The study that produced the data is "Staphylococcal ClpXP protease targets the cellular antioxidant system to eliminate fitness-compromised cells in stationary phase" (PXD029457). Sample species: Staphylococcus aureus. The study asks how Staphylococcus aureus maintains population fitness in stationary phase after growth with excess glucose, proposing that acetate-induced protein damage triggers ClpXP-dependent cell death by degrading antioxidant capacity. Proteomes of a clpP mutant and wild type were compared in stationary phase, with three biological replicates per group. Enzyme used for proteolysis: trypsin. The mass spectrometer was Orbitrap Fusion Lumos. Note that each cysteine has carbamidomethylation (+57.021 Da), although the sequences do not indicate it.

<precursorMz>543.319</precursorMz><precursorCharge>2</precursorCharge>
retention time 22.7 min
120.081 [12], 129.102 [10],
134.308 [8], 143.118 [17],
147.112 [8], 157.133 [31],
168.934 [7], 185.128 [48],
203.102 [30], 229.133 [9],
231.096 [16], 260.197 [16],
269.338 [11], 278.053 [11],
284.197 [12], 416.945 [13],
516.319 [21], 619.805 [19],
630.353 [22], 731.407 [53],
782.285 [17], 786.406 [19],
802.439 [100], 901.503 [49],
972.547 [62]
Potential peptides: {"IAVATNAGQIK": "99%"}
Chemical formula: C47H84N14O15
Explained intensity: 70%
Bonds covered: 8 of 10
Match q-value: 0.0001
Peptide ends: one end was not made by the enzyme
Order taken from the database: A7-Q9
Annotated peaks:
802.439 y8
972.547 y10
731.407 y7
901.503 y9
185.128 b2
157.133 a2
630.353 y6
516.319 y5
260.197 y2
284.197 b3
129.102 y1-H2O
147.112 y1